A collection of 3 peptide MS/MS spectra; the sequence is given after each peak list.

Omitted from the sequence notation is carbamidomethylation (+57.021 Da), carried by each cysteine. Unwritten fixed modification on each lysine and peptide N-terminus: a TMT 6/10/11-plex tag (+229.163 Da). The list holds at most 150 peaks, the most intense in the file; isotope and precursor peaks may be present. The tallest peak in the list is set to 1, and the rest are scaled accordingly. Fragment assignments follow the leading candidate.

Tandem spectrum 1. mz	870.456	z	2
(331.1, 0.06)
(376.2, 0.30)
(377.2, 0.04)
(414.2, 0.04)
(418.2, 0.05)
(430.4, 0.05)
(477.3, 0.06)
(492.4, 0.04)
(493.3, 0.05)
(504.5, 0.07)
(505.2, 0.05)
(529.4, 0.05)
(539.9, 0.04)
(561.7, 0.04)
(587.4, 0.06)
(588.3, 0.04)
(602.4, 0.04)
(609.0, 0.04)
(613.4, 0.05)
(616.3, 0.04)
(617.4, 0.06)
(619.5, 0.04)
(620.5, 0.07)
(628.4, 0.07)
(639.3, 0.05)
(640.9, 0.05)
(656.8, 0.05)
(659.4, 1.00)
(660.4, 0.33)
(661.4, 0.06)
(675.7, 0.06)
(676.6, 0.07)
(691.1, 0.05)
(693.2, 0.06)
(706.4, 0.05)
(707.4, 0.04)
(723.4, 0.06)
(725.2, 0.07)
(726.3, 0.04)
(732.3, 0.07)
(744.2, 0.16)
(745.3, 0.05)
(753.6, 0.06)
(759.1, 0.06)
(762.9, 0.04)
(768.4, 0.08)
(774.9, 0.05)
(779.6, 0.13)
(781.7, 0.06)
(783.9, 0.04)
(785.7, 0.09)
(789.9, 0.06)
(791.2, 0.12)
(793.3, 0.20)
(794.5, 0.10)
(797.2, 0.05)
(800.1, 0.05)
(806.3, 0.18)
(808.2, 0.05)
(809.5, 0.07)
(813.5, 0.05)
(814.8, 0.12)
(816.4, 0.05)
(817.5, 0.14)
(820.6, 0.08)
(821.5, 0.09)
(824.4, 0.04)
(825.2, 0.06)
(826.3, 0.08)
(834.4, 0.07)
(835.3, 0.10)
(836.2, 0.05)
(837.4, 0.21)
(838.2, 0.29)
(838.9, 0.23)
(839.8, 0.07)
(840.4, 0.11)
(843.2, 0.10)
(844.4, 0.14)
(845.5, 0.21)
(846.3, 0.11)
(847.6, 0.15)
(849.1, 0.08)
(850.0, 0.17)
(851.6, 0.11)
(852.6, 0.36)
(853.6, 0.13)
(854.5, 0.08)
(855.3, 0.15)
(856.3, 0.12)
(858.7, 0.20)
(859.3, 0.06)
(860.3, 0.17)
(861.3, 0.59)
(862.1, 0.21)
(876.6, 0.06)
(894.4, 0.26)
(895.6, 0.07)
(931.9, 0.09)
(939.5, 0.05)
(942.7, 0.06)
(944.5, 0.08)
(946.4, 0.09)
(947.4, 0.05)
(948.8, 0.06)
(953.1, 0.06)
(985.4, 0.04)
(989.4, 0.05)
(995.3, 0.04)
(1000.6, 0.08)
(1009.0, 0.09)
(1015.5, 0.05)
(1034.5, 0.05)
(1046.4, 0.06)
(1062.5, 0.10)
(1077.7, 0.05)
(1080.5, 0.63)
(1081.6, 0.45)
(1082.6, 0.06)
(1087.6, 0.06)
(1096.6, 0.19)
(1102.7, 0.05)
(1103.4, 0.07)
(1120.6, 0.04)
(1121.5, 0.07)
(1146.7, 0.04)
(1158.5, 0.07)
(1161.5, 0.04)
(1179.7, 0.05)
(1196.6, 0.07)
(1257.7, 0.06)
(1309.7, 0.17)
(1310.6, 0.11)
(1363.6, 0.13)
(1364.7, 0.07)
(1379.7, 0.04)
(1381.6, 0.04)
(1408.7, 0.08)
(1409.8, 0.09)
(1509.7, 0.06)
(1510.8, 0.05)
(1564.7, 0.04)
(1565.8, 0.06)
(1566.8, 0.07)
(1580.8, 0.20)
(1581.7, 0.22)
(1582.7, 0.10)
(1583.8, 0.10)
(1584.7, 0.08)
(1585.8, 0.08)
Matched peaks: 376.2 y1 +K, 505.2 y2 +E, 706.4 y4 +SN, 793.3 y5 +S, 894.4 y6 +T, 1080.5 y7 +W, 1309.7 y9 +ND, 1408.7 y10 +V, 331.1 b1 +T, 659.4 b4 +VND, 845.5 b5 +W, 946.4 b6 +T, 1120.6 b8 +SS, 1363.6 b10 +NE, 1062.5 y7-18, 1015.5 b7-18, 1103.4 b8-17, 861.3 p-18(2+), 377.2 y1 M+1, 660.4 b4 M+1, 895.6 y6 M+1, 947.4 b6 M+1, 1081.6 y7 M+1, 1310.6 y9 M+1, 1364.7 b10 M+1, 1409.8 y10 M+1
Assignment: TVNDWTSSNEK as its M+1 isotope
Est. probability: 99%
Chemical formula: C69[13C]8H121N17[15N]2O26 | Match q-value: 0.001 | Precursor neutral mass: 1738.897 Da (M+1 peak)

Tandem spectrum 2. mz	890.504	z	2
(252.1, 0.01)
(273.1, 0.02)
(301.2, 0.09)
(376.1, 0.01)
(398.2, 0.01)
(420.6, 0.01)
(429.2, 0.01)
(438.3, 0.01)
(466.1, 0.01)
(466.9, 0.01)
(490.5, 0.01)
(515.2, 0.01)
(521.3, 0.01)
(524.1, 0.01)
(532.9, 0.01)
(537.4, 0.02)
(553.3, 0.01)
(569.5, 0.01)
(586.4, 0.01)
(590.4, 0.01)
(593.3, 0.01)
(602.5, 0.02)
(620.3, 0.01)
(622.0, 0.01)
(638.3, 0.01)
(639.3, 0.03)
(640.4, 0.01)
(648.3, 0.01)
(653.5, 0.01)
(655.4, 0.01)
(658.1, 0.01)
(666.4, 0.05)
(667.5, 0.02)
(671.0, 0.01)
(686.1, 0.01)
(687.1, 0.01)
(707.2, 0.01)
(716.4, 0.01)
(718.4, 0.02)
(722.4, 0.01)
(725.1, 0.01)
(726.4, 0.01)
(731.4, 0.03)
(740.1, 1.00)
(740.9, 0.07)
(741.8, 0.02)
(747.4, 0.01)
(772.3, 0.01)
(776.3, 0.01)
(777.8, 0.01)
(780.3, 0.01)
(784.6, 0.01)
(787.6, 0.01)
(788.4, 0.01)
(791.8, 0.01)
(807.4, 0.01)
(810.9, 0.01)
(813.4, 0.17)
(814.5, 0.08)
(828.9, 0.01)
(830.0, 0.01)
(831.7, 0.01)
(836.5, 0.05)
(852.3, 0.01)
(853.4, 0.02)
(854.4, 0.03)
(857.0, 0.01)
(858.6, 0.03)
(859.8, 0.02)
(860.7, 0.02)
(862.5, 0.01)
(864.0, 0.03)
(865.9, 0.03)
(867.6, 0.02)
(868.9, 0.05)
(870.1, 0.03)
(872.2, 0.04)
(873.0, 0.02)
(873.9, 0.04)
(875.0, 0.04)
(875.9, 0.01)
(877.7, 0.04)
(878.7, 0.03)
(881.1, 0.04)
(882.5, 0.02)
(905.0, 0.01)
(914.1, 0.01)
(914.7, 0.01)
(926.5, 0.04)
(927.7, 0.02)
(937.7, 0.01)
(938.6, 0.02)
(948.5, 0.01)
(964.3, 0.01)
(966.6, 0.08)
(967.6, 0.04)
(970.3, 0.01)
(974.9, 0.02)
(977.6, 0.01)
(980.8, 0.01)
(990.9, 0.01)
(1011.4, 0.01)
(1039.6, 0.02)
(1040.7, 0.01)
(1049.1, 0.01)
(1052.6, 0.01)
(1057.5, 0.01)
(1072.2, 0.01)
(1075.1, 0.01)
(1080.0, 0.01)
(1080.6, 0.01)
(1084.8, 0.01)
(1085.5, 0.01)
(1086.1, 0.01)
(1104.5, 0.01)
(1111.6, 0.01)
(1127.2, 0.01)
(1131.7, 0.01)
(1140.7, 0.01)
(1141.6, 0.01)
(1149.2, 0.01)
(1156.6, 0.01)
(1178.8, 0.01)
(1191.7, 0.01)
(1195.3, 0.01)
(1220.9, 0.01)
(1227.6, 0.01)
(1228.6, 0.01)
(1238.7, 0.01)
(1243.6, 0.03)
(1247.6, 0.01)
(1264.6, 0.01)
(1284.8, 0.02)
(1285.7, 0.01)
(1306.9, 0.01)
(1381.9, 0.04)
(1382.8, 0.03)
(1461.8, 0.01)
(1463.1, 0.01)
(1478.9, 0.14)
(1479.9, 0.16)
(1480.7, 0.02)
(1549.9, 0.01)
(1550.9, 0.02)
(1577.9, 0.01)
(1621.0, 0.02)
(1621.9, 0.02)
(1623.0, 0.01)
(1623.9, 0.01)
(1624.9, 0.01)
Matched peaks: 813.4 y8, 926.5 y9 +L, 1381.9 y14, 1478.9 y15 +P, 740.1 y15(2+), 301.2 b1 +A, 639.3 b5, 853.4 b7 +TL, 966.6 b8 +L, 836.5 b7-17, 881.1 p-18(2+), 640.4 b5 M+1, 814.5 y8 M+1, 927.7 y9 M+1, 967.6 b8 M+1, 1382.8 y14 M+1, 1479.9 y15 M+1
Assignment: APPGSTLLPNSPAATR as its M+1 isotope
Est. probability: 99%
Chemical formula: C75[13C]4H132N21[15N]O24 | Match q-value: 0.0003 | Precursor neutral mass: 1778.993 Da (M+1 peak)

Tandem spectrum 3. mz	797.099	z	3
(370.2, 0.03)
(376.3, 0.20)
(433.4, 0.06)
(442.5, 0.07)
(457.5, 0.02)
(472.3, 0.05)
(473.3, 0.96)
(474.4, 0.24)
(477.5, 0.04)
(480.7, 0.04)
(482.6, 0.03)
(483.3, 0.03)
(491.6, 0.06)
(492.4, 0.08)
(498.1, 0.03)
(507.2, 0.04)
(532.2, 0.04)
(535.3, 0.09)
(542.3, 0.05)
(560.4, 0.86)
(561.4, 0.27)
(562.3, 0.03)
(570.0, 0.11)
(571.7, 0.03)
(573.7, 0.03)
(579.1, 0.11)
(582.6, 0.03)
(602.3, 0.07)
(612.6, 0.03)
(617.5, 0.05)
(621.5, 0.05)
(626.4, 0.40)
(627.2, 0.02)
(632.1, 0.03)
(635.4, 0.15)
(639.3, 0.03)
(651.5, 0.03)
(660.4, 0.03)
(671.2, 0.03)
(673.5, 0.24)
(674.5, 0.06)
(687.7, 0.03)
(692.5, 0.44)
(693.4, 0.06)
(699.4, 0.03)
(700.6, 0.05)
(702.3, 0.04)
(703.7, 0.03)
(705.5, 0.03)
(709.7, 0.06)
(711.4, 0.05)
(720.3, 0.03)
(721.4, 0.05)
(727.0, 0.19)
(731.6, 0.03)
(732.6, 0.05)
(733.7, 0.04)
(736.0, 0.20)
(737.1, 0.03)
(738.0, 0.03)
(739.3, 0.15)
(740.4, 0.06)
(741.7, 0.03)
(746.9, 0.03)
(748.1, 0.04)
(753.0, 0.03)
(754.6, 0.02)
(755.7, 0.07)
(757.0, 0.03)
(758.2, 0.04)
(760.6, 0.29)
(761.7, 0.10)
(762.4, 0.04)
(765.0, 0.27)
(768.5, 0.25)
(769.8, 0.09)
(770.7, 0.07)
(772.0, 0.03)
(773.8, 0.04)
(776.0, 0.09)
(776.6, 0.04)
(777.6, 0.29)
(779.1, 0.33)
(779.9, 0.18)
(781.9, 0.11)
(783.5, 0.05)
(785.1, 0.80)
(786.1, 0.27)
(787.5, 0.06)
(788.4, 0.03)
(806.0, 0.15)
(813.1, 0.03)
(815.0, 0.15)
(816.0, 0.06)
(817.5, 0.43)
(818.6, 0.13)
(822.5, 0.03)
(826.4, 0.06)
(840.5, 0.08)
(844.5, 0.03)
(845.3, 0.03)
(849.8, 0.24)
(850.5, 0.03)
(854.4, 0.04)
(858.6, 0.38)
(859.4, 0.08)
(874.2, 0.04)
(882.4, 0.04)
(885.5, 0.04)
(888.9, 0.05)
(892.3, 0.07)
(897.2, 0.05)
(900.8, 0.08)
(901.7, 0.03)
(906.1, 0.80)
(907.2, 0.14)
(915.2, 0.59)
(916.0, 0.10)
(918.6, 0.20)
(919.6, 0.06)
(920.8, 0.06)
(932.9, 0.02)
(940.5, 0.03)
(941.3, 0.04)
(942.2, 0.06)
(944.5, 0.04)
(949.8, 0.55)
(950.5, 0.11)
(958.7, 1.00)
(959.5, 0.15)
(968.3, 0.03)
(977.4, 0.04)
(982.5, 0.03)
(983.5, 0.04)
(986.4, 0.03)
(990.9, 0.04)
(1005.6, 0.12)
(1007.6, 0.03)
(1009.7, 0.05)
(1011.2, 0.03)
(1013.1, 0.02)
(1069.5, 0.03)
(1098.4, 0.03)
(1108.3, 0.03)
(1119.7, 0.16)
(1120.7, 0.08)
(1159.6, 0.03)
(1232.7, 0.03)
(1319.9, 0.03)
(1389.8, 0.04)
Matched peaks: 376.3 y1 +K, 473.3 y2 +P, 560.4 y3 +S, 673.5 y4 +L, 760.6 y5 +S, 817.5 y6 +G, 918.6 y7 +T, 1005.6 y8 +S, 1119.7 y9 +N, 1232.7 y10 +L, 602.3 b4, 739.3 b5 +H, 982.5 b8 +GSV, 1069.5 b9 +S, 535.3 b9(2+), 579.1 b10(2+) +S, 635.4 b11(2+) +L, 692.5 b12(2+) +N, 736.0 b13(2+) +S, 815.0 b15(2+) +TG, 858.6 b16(2+) +S, 915.2 b17(2+) +L, 958.7 b18(2+) +S, 721.4 b5-18, 570.0 b10-18(2+), 626.4 b11-18(2+), 727.0 b13-18(2+), 777.6 b14-18(2+), 806.0 b15-18(2+), 906.1 b17-18(2+), 949.8 b18-18(2+), 474.4 y2 M+1, 561.4 y3 M+1, 674.5 y4 M+1, 740.4 b5 M+1, 761.7 y5 M+1, 818.6 y6 M+1, 919.6 y7 M+1, 1120.7 y9 M+1
Assignment: STPSHGSVSSLNSTGSLSPK as its M+1 isotope
Est. probability: 99%
Chemical formula: C95[13C]8H172N26[15N]2O36 | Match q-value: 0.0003 | Precursor neutral mass: 2388.275 Da (M+1 peak)

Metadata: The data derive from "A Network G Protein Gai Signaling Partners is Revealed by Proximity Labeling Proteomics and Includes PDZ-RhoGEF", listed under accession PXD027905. Species sampled: Homo sapiens. Proteolysis: trypsin. Recorded with CID fragmentation (instrument: Orbitrap Fusion). The fragment scans are low resolution (about ±0.5 m/z).